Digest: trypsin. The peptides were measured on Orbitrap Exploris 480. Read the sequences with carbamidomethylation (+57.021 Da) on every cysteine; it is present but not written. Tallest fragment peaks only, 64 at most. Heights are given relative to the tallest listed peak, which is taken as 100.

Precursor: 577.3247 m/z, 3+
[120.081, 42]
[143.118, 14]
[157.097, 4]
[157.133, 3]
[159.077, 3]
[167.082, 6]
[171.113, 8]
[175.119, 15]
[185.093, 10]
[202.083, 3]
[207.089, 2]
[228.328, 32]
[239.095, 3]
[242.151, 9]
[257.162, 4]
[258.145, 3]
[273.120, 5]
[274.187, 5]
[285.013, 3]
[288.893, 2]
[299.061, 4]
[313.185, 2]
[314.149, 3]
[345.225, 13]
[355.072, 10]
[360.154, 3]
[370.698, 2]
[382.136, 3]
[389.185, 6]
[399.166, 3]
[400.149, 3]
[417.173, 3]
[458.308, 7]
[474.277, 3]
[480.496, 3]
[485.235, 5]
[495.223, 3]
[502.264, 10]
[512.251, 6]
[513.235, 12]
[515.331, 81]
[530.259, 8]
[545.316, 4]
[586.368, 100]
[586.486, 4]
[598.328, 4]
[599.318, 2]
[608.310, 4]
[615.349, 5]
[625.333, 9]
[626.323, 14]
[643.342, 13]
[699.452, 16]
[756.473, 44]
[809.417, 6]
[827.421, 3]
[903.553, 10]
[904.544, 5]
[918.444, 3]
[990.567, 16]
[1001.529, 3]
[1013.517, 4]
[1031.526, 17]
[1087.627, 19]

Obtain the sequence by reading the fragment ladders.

Converting the precursor at m/z 577.3247 (3+) to neutral mass gives 1728.952 Da.

y ions: C-terminus first, starting mass water plus a proton (19.018):
y1 175.119: +156.101 = R
y2 274.187: +99.068 = V
y3 345.225: +71.038 = A
y4 458.308: +113.083 = L/I
y5 515.331: +57.023 = G
y6 586.368: +71.037 = A
y7 699.452: +113.084 = L/I
y8 756.473: +57.021 = G
y10 990.567: +234.094 = a gap, perhaps A + Y, or F + S, or H + P
y11 1087.627: +97.060 = P
Last y ion to whole peptide (MH+): 642.33 = an unassigned stretch

The b ladder begins at 1.007 (a proton) and is read from the N-terminus:
b2 159.077: +158.070 = a gap, perhaps A + S, or G + T
b3 273.120: +114.043 = N
b4 360.154: +87.034 = S
b5 417.173: +57.019 = G
b6 530.259: +113.086 = L/I
b7 643.342: +113.083 = L/I
b9 827.421: +184.079 = a gap, perhaps P + S
b11 1031.526: +204.105 = a gap, perhaps F + G

The complement of y 990.567 lies 87.02 from b 827.421: S
The complement of y 756.473 lies 147.07 from b 827.421: F

That gives (158.070 Da)NSGLLPSFGLAGLAVR; these steps do not settle the rest. L = Leu or Ile.

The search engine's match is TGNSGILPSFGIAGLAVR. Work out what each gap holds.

- TG: calculated 158.069, observed 158.070
The whole peptide comes to 1728.952 Da, against 1728.952 measured.

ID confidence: 99%
Fragment assignments:
586.368	y6
515.331	y5
756.473	y8
120.081	imm(F)
1087.627	y11
1031.526	b11
990.567	y10
699.452	y7
175.119	y1
143.118	int(GI-CO)
643.342	b7
345.225	y3
513.235	b6-NH3
185.093	int(PS)
502.264	a6
625.333	b7-H2O
242.151	int(GIA)
171.113	int(GI)
530.259	b6
458.308	y4
389.185	int(PSFG)
512.251	b6-H2O
167.082	int(PS-H2O)
809.417	b9-H2O
615.349	a7
273.120	b3
274.187	y2
157.097	int(PS-CO)
257.162	y2-NH3
417.173	b5
159.077	b2
202.083	int(NS)
360.154	b4
399.166	b5-H2O
258.145	int(SGI)
827.421	b9
400.149	b5-NH3
313.185	int(AGLA)